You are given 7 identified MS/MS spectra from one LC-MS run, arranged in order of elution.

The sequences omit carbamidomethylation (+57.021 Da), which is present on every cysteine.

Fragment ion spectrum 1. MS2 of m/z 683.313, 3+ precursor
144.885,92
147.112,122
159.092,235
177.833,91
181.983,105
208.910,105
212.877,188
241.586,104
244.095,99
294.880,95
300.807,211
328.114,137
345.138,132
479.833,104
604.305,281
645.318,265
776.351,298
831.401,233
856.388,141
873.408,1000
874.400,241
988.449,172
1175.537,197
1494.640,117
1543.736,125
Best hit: KTEQSAWTQDPGDTNANGK 90%
Elemental formula: C84H130N26O34 | Calculated monoisotopic mass: 2046.9243 Da | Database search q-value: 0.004 | Observed mass: 2046.917 Da | Residues the ladder does not order: K1-A6, T8-Q9, G12-D13, T14-G18
Annotation:
m/z 147.112: y1
m/z 604.305: y6
m/z 776.351: y8
m/z 873.408: y9
m/z 988.449: y10
m/z 645.318: b6
m/z 831.401: b7
m/z 1175.537: b10
m/z 856.388: y9-NH3
m/z 244.095: internal QD
m/z 345.138: internal EQS
m/z 159.092: Imm-W

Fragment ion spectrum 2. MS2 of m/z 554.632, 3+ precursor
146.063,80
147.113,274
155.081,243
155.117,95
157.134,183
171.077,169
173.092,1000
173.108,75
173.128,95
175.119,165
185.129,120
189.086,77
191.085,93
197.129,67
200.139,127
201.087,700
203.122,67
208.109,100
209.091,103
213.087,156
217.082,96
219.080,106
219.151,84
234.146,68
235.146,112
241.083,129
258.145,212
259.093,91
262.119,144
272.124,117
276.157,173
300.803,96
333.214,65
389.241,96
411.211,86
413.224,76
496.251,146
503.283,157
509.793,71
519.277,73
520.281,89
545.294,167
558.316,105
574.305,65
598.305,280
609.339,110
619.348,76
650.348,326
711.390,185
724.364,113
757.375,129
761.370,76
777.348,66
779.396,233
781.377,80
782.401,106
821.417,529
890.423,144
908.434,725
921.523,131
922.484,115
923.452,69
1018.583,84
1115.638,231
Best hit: MSEAKPPPLLGQHTR 90%
Elemental formula: C72H120N22O21S | Calculated monoisotopic mass: 1660.8719 Da | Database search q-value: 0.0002 | Observed mass: 1660.874 Da | Residues the ladder does not order: M1-S2, E3-K5, P8-L9, G11-Q12, H13-T14
Annotation:
m/z 175.119: y1
m/z 413.224: y3
m/z 598.305: y5
m/z 711.390: y6
m/z 921.523: y8
m/z 1018.583: y9
m/z 509.793: y9^2+
m/z 1115.638: y10
m/z 558.316: y10^2+
m/z 219.080: b2
m/z 191.085: a2

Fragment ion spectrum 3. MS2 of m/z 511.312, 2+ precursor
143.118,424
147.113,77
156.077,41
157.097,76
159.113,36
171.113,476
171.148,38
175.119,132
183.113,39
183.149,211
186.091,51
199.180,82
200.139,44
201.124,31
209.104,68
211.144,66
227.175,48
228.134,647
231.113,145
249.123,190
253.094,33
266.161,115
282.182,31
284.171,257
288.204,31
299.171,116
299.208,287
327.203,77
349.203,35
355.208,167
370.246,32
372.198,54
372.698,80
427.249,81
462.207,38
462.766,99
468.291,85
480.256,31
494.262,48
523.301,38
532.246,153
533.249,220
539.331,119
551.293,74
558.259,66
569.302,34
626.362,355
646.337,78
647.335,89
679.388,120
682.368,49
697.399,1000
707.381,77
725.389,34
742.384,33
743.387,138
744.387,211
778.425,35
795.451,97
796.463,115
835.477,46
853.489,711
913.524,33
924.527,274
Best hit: ILLQEHIR 90%
Elemental formula: C46H80N14O12 | Calculated monoisotopic mass: 1020.6080 Da | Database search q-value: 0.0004 | Observed mass: 1020.609 Da | Residues the ladder does not order: Q4-H6
Annotation:
m/z 175.119: y1
m/z 288.204: y2
m/z 682.368: y5
m/z 795.451: y6
m/z 227.175: b2
m/z 778.425: y6-NH3
m/z 199.180: a2

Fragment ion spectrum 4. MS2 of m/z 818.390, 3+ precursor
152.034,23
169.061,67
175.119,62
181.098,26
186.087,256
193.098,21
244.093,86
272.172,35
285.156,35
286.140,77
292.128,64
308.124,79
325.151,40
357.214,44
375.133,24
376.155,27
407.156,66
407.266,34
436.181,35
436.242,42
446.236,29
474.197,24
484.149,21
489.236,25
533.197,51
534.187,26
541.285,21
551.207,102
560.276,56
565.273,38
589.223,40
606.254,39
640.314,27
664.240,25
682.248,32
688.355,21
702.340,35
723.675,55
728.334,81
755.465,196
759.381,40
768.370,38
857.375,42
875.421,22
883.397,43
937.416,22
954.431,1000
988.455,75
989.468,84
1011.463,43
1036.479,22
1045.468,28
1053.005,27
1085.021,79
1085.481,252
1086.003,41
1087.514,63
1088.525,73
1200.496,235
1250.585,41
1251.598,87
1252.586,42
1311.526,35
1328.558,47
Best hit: GQVPPLVTTECM(+15.99)IQDQGHSSPR 90%
Elemental formula: C101H165N31O36S2 | Calculated monoisotopic mass: 2452.1475 Da | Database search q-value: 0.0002 | Observed mass: 2452.148 Da | Residues the ladder does not order: G1-Q2, P5-I13, G17-H18
Annotation:
m/z 175.119: y1
m/z 272.172: y2
m/z 446.236: y4
m/z 640.314: y6
m/z 768.370: y7
m/z 883.397: y8
m/z 1011.463: y9
m/z 1036.479: y18^2+
m/z 723.675: y19^3+
m/z 186.087: b2
m/z 285.156: b3
m/z 169.061: b2-NH3
Another precursor seems to contribute: SGYQDMPEYENFR (2+, m/z 818.34): b3 308.124, b4 436.181, b5 551.207, y4 565.273, b6 682.248, y5 728.334, y6 857.375, y7 954.431, y9 1200.496, y10 1328.558

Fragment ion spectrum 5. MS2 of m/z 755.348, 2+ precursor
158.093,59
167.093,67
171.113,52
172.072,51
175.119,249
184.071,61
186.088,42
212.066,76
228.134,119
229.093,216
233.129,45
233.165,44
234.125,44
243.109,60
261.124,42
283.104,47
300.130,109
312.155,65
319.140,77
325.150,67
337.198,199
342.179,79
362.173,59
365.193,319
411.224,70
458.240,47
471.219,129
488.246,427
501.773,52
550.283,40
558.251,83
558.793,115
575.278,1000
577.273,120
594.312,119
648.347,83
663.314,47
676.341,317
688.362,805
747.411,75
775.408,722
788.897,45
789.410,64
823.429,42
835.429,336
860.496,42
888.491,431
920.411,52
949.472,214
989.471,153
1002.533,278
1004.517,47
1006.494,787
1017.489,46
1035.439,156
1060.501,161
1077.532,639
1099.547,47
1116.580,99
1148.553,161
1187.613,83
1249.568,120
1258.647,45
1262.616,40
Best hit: YPTIDQELMEDR 90%
Elemental formula: C64H100N16O24S | Calculated monoisotopic mass: 1508.6817 Da | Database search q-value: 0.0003 | Observed mass: 1508.681 Da | Residues the ladder does not order: Y1-P2, Q6-E7, L8-D11
Annotation:
m/z 175.119: y1
m/z 663.314: y5
m/z 920.411: y7
m/z 1035.439: y8
m/z 1249.568: y10
m/z 261.124: b2
m/z 362.173: b3
m/z 158.093: y1-NH3
m/z 243.109: b2-H2O
m/z 233.129: a2
Another precursor seems to contribute: VAGHPDVVINNAAGNFISPSER (3+, m/z 755.39): b2 171.113, b3 228.134, b4 365.193, y4 488.246, y5 575.278, b6 577.273, b7 676.341, y6 688.362, b8 775.408, y7 835.429, b9 888.491, y8 949.472, b10 1002.533, y9 1006.494, y10 1077.532, b11 1116.580, b12 1187.613, b13 1258.647, y12 1262.616

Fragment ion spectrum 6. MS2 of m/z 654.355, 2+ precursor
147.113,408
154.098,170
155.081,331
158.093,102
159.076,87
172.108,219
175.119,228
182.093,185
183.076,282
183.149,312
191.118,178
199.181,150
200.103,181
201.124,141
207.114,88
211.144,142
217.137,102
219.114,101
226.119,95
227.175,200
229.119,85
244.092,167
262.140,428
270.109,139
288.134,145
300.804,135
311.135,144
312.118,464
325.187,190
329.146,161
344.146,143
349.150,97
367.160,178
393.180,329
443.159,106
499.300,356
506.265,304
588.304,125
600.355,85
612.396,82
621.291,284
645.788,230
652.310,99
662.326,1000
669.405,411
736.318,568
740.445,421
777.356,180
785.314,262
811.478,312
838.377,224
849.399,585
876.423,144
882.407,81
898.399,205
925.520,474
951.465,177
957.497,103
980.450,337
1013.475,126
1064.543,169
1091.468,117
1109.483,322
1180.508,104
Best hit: GDPLNAAGLPLNR 99%
Elemental formula: C56H94N18O18 | Calculated monoisotopic mass: 1306.6993 Da | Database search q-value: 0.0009 | Observed mass: 1306.695 Da | Residues the ladder does not order: G1-P3, G8-L9, P10-N12
Annotation:
m/z 175.119: y1
m/z 499.300: y4
m/z 669.405: y6
m/z 740.445: y7
m/z 811.478: y8
m/z 925.520: y9
m/z 270.109: b3
m/z 158.093: y1-NH3
m/z 621.291: b7-H2O
Another precursor seems to contribute: QAEMLDDLMDK (2+, m/z 654.79): y1 147.113, b2 200.103, y2 262.140, b3 329.146, y3 393.180, y4 506.265, y6 736.318, y7 849.399, y8 980.450, y9 1109.483

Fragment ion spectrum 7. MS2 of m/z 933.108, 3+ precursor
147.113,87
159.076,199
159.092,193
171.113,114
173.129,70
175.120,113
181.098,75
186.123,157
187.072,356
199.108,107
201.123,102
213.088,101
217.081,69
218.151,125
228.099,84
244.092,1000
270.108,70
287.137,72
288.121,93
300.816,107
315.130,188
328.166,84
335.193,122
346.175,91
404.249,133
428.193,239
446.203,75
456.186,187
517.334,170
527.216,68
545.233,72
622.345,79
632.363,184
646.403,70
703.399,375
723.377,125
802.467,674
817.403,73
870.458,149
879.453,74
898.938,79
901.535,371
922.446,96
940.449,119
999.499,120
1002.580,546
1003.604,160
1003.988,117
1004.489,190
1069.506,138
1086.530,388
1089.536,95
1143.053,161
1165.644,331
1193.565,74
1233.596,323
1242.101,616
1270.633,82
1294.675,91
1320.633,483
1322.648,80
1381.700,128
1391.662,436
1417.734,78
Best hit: DAGAPTFMYEFEYRPSFVSAMRPK 90%
Elemental formula: C128H185N31O36S2 | Calculated monoisotopic mass: 2796.3040 Da | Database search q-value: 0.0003 | Observed mass: 2796.302 Da | Residues the ladder does not order: D1-A2, E10-P23
Annotation:
m/z 147.113: y1
m/z 922.446: y15^2+
m/z 1003.988: y16^2+
m/z 1069.506: y17^2+
m/z 1143.053: y18^2+
m/z 1193.565: y19^2+
m/z 1242.101: y20^2+
m/z 187.072: b2
m/z 244.092: b3
m/z 315.130: b4
m/z 1233.596: y20-NH3^2+
m/z 159.076: a2
m/z 287.137: a4
m/z 328.166: internal PTF-H2O
m/z 346.175: internal PTF
m/z 1004.489: y16^2+ isotope
Another precursor seems to contribute: GKPILHFMGTSTFSEYTVVADISVAK (3+, m/z 933.49): b2 186.123, y2 218.151, y4 404.249, y5 517.334, y6 632.363, b6 646.403, y7 703.399, y8 802.467, y9 901.535, y10 1002.580, y11 1165.644, b13 1417.734

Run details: Sample source (organism): Rattus norvegicus. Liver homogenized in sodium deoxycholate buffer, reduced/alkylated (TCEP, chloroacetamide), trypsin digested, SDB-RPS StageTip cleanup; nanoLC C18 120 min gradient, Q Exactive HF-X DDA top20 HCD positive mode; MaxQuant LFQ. The sample: strain: Sprague-Dawley; material: liver; treatment: disulfiram; dose: 100 mg/kg body weight; medium: standard diet; time: 12 weeks. The peptides come from proteins digested with trypsin. Fragmentation was done with HCD.